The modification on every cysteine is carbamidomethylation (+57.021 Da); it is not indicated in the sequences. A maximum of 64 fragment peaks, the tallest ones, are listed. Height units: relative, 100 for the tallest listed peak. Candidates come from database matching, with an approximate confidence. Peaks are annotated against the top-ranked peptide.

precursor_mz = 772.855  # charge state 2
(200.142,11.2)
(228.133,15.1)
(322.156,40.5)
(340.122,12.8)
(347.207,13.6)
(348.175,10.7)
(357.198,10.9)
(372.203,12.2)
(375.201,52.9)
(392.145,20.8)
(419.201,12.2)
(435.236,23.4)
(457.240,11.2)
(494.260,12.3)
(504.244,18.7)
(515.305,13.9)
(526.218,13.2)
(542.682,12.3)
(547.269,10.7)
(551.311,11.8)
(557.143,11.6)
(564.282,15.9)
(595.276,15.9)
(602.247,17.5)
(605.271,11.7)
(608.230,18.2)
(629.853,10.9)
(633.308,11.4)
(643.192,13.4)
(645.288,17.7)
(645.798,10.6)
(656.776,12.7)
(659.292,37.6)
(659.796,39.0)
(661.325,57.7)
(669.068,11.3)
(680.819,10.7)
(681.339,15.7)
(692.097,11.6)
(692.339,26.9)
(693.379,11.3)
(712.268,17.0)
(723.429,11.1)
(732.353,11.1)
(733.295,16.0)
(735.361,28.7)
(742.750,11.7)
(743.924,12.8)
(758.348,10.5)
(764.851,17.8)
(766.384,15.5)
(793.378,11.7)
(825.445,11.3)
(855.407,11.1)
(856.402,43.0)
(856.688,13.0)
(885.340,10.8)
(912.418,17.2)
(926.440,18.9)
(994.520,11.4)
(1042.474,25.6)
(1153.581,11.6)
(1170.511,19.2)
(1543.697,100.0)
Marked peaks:
* 322.156 = y(2) +M(ox)R
* 435.236 = y(3) +I
* 564.282 = y(4) +E
* 692.339 = y(5) +Q
* 855.407 = y(6) +Y
* 926.440 = y(7) +A
* 1170.511 = y(9) +ED
* 659.292 = y(10)²⁺ +F
* 228.133 = b(2) +NI
* 375.201 = b(3) +F
* 504.244 = b(4) +E
* 419.201 = y(6)-H2O²⁺
* 357.198 = b(3)-H2O
* 602.247 = b(5)-NH3
* 200.142 = a(2)
* 347.207 = a(3)
* 392.145 = int. FED
* 659.796 = y(10)²⁺ 13C
Peptide call: NIFEDAYQEIM(ox)R, firm, 99%
Chemical formula: C67H101N17O23S | Calculated mass: 1543.6977 Da | Bonds covered: 9 of 11 | Protein: E3 ubiquitin-protein ligase RSP5 (RSP5, P39940) | Position in protein: 463-474 | Taxon: Saccharomyces cerevisiae | Measured neutral mass: 1543.695 Da

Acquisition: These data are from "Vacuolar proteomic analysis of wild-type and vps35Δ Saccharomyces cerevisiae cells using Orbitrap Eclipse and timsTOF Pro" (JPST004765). This sample is of Saccharomyces cerevisiae origin. Digestion enzyme: trypsin.